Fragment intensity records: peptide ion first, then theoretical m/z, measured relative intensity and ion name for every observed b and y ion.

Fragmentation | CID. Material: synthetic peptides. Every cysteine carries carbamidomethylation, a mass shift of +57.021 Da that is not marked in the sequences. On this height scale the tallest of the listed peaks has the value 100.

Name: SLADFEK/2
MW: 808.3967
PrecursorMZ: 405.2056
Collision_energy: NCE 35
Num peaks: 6
201.123 29 b2+
272.160 3 b3+
387.187 1 b4+
423.224 1 y3+
538.251 6 y4+
609.288 100 y5+

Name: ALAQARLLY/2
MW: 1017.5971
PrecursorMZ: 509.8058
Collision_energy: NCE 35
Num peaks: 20
182.081 27 y1+
185.128 15 b2+
256.166 9 b3+
295.165 24 y2+
306.185 1 b6++
362.727 18 b7++
382.227 3 y6++
384.224 18 b4+
408.249 5 y3+
417.745 44 y7++
419.269 99 b8++
455.261 7 b5+
474.287 4 y8++
564.350 19 y4+
611.362 17 b6+
635.388 33 y5+
724.446 63 b7+
763.446 24 y6+
834.483 45 y7+
837.531 100 b8+

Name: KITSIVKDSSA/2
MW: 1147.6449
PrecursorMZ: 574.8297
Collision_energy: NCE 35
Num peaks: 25
177.087 2 y2+
242.186 11 b2+
264.119 3 y3+
272.179 3 b5++
343.234 9 b3+
360.200 2 y7++
379.146 3 y4+
385.760 2 b7++
430.266 6 b4+
443.274 7 b8++
454.240 4 y9++
486.790 11 b9++
507.241 39 y5+
510.782 7 y10++
530.306 17 b10++
543.350 39 b5+
606.309 43 y6+
642.419 25 b6+
719.393 16 y7+
770.513 13 b7+
806.425 29 y8+
885.540 9 b8+
907.473 100 y9+
972.572 4 b9+
1020.557 35 y10+

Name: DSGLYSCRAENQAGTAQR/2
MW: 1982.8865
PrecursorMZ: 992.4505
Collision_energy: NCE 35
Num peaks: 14
532.284 2 y5+
603.321 2 y6+
731.379 2 y7+
845.422 9 y8+
891.421 3 y16++
934.937 100 y17++
939.399 2 b8+
974.465 4 y9+
1045.502 5 y10+
1139.479 5 b10+
1253.521 1 b11+
1381.580 1 b12+
1452.617 1 b13+
1809.782 2 b17+